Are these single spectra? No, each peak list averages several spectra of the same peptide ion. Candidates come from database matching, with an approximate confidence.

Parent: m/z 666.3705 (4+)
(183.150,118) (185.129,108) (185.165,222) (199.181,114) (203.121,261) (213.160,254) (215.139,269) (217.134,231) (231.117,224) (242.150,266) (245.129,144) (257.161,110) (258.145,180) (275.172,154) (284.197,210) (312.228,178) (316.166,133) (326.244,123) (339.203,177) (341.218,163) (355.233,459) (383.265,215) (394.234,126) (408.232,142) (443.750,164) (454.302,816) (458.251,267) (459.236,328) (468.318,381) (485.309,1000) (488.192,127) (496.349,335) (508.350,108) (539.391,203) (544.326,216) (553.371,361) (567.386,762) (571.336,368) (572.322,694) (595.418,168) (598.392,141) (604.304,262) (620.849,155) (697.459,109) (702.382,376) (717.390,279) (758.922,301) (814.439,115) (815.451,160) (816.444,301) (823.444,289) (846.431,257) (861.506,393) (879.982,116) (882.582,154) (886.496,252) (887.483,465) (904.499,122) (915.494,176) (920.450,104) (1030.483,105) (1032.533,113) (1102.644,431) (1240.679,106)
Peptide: QPLHIPFAIELYDNEGKVIPLQK, 99%
Mods: none
Chemical formula: C125H196N30O34
Calculated monoisotopic mass: 2661.4530 Da
Explained intensity: 51%
Protein: Aminopeptidase N (pepN, P04825)
Organism: Escherichia coli
Stretches of unproven order: Q1-L3, H4-F7, D13-E15, G16-K17, P20-L21, Q22-K23
Identified fragments:
185.129,AI internal
185.165,VI-CO internal
213.160,VI internal
217.134,PF-CO internal
242.150,LQ internal
245.129,PF internal
257.161,y2-H2O
258.145,y2-NH3
275.172,y2
316.166,PFA internal
339.203,b3
408.232,b7-H2O++
443.750,b8-H2O++
458.251,b4-H2O
459.236,b4-NH3
485.309,y4
571.336,b5-H2O
572.322,b5-NH3
598.392,y5
620.849,y11++
697.459,y6
702.382,y12++
758.922,y13++
814.439,y14-H2O++
815.451,b7-H2O
816.444,b7-NH3
823.444,y14++
879.982,y15++
882.582,y8
886.496,b8-H2O
887.483,b8-NH3
904.499,b8
915.494,y16++
1240.679,y11

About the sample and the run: Biological source: Escherichia coli. Fragment ions were generated by HCD.